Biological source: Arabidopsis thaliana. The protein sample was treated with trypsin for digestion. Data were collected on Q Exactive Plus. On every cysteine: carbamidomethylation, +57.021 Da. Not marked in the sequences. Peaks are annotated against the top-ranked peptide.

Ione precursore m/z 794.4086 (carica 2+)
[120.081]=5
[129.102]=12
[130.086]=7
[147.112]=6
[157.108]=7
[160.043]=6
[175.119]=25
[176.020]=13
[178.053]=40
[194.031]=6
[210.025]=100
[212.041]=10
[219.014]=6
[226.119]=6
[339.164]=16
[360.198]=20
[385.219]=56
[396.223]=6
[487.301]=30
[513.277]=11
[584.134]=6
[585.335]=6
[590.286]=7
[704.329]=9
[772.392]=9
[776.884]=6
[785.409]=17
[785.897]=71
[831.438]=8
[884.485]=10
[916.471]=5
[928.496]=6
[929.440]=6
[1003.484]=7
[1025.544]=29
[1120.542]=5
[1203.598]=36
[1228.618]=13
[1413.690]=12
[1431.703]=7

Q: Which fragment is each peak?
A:
y1-H2O 157.108
y1 175.119
y3 360.198
b3 385.219
b5 585.335
y5 590.286
y6 704.329
precursor-H2O++ 785.409
precursor-NH3++ 785.897
b8 884.485
y8-NH3 929.440
y9 1003.484
y11 1203.598
b11 1228.618
b13 1413.690
y13 1431.703

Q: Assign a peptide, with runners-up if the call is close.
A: RLDSIGLENTEANR [99%]

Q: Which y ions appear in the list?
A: y1, y3, y5, y6, y9, y11 and y13.

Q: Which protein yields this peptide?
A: Fructose-bisphosphate aldolase 2, chloroplastic (FBA2, Q944G9), residues 82 to 95 (not unique: other genes encoding it, 1).

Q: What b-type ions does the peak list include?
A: b3, b5, b8, b11 and b13.